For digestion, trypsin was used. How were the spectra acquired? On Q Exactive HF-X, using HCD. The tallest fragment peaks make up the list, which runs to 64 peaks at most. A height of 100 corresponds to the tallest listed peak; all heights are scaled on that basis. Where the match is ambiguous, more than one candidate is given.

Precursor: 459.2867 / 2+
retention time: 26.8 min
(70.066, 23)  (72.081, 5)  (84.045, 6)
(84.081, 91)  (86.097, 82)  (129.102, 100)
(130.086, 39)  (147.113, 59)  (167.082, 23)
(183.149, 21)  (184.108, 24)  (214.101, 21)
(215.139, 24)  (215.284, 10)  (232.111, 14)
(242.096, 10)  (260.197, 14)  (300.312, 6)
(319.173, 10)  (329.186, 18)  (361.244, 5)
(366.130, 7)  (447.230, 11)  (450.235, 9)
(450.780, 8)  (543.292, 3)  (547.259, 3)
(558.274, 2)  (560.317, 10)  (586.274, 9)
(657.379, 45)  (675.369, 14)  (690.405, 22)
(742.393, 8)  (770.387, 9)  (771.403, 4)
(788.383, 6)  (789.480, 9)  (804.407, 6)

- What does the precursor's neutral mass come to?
  916.559 Da, calculated as (m/z − 1.00728) × 2.

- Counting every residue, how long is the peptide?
  8 residues.

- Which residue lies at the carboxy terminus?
  K, lysine.

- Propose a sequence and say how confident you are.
  KVSELTLK [99%]

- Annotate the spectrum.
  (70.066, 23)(n/a)  (72.081, 5)(immonium V)  (84.045, 6)(immonium E-H2O)
(84.081, 91)(immonium K-NH3)  (86.097, 82)(immonium L/I)  (129.102, 100)(y1-H2O)
(130.086, 39)(y1-NH3)  (147.113, 59)(y1)  (167.082, 23)(n/a)
(183.149, 21)(n/a)  (184.108, 24)(n/a)  (214.101, 21)(n/a)
(215.139, 24)(n/a)  (215.284, 10)(n/a)  (232.111, 14)(n/a)
(242.096, 10)(n/a)  (260.197, 14)(y2)  (300.312, 6)(n/a)
(319.173, 10)(n/a)  (329.186, 18)(n/a)  (361.244, 5)(y3)
(366.130, 7)(n/a)  (447.230, 11)(n/a)  (450.235, 9)(n/a)
(450.780, 8)(n/a)  (543.292, 3)(n/a)  (547.259, 3)(n/a)
(558.274, 2)(n/a)  (560.317, 10)(n/a)  (586.274, 9)(n/a)
(657.379, 45)(n/a)  (675.369, 14)(n/a)  (690.405, 22)(y6)
(742.393, 8)(n/a)  (770.387, 9)(n/a)  (771.403, 4)(n/a)
(788.383, 6)(n/a)  (789.480, 9)(y7)  (804.407, 6)(n/a)

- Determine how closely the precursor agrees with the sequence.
  That is an error of -0.5 ppm, since the calculated m/z is 459.2869.

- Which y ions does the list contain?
  y1, y2, y3, y6 and y7.

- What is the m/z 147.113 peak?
  The signal at m/z 147.113 is annotated y1: the last residue (K), charge 1+.